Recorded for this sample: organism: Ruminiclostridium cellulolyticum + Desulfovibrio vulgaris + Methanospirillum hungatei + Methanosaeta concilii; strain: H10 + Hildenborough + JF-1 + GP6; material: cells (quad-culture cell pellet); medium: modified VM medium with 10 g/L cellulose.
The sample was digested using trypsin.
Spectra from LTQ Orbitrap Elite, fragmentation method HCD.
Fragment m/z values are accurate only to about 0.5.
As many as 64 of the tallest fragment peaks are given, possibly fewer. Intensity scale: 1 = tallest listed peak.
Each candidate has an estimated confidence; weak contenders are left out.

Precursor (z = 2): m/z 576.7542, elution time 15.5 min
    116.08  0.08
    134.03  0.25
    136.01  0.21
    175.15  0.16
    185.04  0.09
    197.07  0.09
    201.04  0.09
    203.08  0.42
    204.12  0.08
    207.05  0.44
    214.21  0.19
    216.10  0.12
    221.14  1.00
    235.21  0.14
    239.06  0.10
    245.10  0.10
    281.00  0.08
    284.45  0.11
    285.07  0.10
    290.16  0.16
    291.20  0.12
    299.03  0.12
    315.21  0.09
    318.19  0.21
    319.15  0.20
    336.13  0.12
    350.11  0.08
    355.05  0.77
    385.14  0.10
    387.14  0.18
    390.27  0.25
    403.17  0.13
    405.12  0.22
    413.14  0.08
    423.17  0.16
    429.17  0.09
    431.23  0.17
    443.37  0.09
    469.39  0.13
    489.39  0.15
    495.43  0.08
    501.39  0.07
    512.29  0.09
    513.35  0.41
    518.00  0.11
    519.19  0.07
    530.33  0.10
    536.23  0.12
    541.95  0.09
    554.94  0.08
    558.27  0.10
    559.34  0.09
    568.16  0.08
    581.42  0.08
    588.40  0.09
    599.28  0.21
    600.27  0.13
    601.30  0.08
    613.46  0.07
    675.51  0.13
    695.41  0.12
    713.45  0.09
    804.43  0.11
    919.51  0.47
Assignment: VNTNTSLSDSD (confidence 99%)
Modifications: none
Elemental formula: C44H73N13O23
Cleavages seen: 9 of 10
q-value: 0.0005
Protein match: Cellulosome anchoring protein cohesin region (Ccel_1543, B8I269)
Position in protein: 135-145
Observed mass: 1151.494 Da
Specificity: one end was not made by the enzyme
Peak assignments:
- y1 +D, 134.03
- y2 +S, 221.14
- y3 +D, 336.13
- y4 +S, 423.17
- y5 +L, 536.23
- b2 +VN, 214.21
- b3 +T, 315.21
- b4 +N, 429.17
- b5 +T, 530.33
- y1-H2O, 116.08
- y4-H2O, 405.12
- b2-NH3, 197.07
- b5-H2O, 512.29
- b5-NH3, 513.35
- b6-H2O, 599.28
- b7-NH3, 713.45